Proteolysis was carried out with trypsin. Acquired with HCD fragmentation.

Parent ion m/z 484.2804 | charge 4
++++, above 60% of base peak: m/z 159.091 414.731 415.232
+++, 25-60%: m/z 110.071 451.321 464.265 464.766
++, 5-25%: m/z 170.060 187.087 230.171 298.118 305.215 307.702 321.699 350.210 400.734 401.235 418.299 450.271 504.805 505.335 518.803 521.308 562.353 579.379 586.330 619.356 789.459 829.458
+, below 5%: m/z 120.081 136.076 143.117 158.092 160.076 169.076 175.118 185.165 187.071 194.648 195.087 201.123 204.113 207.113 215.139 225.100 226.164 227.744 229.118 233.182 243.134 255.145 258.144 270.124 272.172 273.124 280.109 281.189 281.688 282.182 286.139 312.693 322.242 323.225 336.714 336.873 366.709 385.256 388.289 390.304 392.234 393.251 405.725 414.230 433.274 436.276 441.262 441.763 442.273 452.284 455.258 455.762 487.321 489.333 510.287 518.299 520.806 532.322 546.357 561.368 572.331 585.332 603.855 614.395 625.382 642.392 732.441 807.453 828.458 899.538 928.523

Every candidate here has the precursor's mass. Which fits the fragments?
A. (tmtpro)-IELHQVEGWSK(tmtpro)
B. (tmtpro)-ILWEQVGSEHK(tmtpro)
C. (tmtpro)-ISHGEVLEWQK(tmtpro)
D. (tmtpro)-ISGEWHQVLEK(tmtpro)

Answer: C, (tmtpro)-ISHGEVLEWQK(tmtpro).

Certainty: 0.99
Ions assigned:
- 451.321: y1
- 226.164: y1 2+
- 579.379: y2
- 418.299: b1
- 505.335: b2
- 642.392: b3
- 321.699: b3 2+
- 350.210: b4 2+
- 828.458: b5
- 414.731: b5 2+
- 464.265: b6 2+
- 520.806: b7 2+
- 585.332: b8 2+
- 561.368: y2-H2O
- 562.353: y2-NH3
- 487.321: b2-H2O
- 312.693: b3-H2O 2+
- 405.725: b5-H2O 2+
- 455.258: b6-H2O 2+
- 390.304: a1
- 614.395: a3
- 187.071: int(GE)
- 195.087: int(HG)
- 201.123: int(EV-CO)
- 215.139: int(LE-CO)
- 225.100: int(SH)
- 229.118: int(EV)
- 243.134: int(LE)
- 286.139: int(GEV)
- 110.071: imm H
- 159.091: imm W
- 305.215: whole tag